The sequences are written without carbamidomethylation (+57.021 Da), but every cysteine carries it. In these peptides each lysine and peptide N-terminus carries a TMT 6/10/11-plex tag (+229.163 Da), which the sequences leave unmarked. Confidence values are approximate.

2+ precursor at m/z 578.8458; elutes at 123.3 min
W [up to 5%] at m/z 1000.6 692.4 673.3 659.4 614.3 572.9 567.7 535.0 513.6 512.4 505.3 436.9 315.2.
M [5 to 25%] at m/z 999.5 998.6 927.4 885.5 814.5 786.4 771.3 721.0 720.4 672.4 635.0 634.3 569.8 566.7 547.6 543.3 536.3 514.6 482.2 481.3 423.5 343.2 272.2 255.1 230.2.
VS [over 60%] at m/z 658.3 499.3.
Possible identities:
#1 ISIDQVPR - secure, 99%
Modifications: only the fixed ones
Chemical formula: C48[13C]4H90N13[15N]O15
Calculated monoisotopic mass: 1155.6815 Da
Explained intensity: 59%
Protein match: Secernin-1 (Scrn1, Q6AY84)
Residues: 57-64
Cleavage: one end was not made by the enzyme
Order taken from the database: S2-I3, P7-R8
Fragment ions: 255.1: y(2)-NH3, 272.2: y(2), 315.2: a(1), 343.2: b(1), 481.3: y(4)-H2O, 499.3: y(4), 543.3: b(3), 569.8: parent-H2O 2+, 614.3: y(5), 658.3: b(4), 659.4: b(4) isotope, 786.4: b(5), 814.5: y(7), 885.5: b(6)

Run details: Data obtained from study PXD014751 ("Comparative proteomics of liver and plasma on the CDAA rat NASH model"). Organism(s): Rattus norvegicus. Sample details: strain: Han Wistar (RjHan:WI); time: 12 weeks on diet; diet: CDAA and CSAA animals mixed in one TMT plex. The sample was digested using trypsin. Spectra were recorded on Orbitrap Fusion Lumos using CID fragmentation. Fragment masses are of low resolution, good to about 0.5 m/z.